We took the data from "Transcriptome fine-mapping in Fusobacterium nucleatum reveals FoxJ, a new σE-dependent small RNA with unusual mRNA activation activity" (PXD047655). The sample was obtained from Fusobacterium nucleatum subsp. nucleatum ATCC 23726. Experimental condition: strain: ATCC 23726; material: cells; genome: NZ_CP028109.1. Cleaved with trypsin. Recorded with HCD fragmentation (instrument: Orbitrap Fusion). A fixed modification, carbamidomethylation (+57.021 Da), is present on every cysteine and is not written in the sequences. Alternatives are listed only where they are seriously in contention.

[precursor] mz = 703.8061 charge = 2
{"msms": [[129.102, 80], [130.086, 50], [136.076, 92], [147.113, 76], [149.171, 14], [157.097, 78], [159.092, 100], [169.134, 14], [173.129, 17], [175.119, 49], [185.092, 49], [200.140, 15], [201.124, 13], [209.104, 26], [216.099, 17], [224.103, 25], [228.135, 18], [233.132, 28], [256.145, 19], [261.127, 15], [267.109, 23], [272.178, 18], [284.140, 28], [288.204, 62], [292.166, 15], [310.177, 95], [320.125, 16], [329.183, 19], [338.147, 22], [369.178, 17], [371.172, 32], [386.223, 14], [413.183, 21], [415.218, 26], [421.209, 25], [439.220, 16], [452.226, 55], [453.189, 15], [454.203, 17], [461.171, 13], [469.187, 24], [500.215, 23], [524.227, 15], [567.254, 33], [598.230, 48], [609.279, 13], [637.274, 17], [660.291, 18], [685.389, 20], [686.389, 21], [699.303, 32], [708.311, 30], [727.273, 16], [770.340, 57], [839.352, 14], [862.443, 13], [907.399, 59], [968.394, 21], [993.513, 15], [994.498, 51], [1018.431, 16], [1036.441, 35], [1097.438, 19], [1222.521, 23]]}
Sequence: SPWEHAMEEYK [99%]
Mods: none; Elemental formula: C63H87N15O20S; Monoisotopic mass: 1405.5973 Da; Backbone bonds with an ion: 10 of 10; Organism: Fusobacterium nucleatum; Residues the ladder does not order: none
Ions assigned:
147.11  y1 +K
310.18  y2 +Y
439.22  y3 +E
699.30  y5 +ME
770.34  y6 +A
907.40  y7 +H
454.20  y7²⁺
1036.44  y8 +E
1222.52  y9 +W
660.29  y10²⁺ +P
185.09  b2 +SP
371.17  b3 +W
500.22  b4 +E
637.27  b5 +H
708.31  b6 +A
839.35  b7 +M
968.39  b8 +E
1097.44  b9 +E
129.10  y1-H2O
130.09  y1-NH3
292.17  y2-H2O
421.21  y3-H2O
1018.43  y8-H2O
157.10  a2
609.28  a5
209.10  int HA
256.15  int PW-CO
267.11  int EH
284.14  int PW
338.15  int EHA
413.18  int PWE
453.19  int WEH
461.17  int AMEE
469.19  int EHAM
524.23  int WEHA
136.08  Imm-Y
159.09  Imm-W